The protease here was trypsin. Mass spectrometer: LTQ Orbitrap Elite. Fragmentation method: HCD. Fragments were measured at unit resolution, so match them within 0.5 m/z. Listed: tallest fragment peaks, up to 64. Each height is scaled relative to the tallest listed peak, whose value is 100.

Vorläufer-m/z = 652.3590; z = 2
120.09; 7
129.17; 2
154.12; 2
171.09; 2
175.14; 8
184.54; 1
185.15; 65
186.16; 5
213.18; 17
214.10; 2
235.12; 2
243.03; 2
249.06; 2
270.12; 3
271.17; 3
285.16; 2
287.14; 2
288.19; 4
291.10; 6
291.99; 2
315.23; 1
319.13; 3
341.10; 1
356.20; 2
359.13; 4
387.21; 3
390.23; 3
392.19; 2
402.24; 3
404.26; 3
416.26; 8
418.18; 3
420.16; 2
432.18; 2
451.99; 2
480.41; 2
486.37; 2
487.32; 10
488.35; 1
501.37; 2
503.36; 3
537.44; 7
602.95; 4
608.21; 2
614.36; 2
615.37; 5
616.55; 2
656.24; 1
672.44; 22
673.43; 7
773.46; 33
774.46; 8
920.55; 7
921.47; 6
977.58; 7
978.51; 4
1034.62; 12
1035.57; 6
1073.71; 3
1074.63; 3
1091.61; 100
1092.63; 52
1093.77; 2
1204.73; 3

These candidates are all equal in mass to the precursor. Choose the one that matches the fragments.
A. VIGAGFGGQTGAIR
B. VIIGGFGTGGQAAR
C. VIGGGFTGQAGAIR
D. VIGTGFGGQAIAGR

(C)

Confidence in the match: 99%
Assigned peaks: 175.14 -> y1 | 288.19 -> y2 | 359.13 -> y3 | 416.26 -> y4 | 487.32 -> y5 | 615.37 -> y6 | 672.44 -> y7 | 773.46 -> y8 | 387.21 -> y8²⁺ | 920.55 -> y9 | 977.58 -> y10 | 1034.62 -> y11 | 1091.61 -> y12 | 1204.73 -> y13 | 602.95 -> y13²⁺ | 213.18 -> b2 | 271.17 -> y2-NH3 | 1073.71 -> y12-H2O | 614.36 -> b7-H2O | 185.15 -> a2 | 356.20 -> a5 | 503.36 -> a6 | 120.09 -> imm. F | 488.35 -> y5+i | 616.55 -> y6+i | 673.43 -> y7+i | 774.46 -> y8+i | 978.51 -> y10+i | 1035.57 -> y11+i | 1092.63 -> y12+i